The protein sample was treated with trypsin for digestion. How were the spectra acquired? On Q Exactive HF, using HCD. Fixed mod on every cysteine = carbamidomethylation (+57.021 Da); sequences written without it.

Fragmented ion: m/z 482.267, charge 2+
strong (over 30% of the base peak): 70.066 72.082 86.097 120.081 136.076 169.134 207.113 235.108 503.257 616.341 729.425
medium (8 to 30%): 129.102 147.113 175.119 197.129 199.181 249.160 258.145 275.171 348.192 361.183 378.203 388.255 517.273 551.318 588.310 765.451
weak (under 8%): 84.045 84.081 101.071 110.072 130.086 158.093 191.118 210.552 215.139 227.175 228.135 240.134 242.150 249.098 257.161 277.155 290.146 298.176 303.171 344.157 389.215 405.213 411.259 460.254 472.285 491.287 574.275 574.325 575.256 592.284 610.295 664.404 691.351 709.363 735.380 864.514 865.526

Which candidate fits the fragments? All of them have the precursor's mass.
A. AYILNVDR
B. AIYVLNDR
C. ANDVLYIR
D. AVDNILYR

Answer A: AYILNVDR.

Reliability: high
Peaks accounted for: 175.119 y1+, 290.146 y2+, 389.215 y3+, 503.257 y4+, 616.341 y5+, 729.425 y6+, 235.108 b2+, 348.192 b3+, 158.093 y1-NH3+, 207.113 a2+, 199.181 int. IL-CO, 227.175 int. IL, 228.135 int. LN, 249.160 int. YI-CO, 277.155 int. YI, 72.082 imm V, 86.097 imm L/I, 136.076 imm Y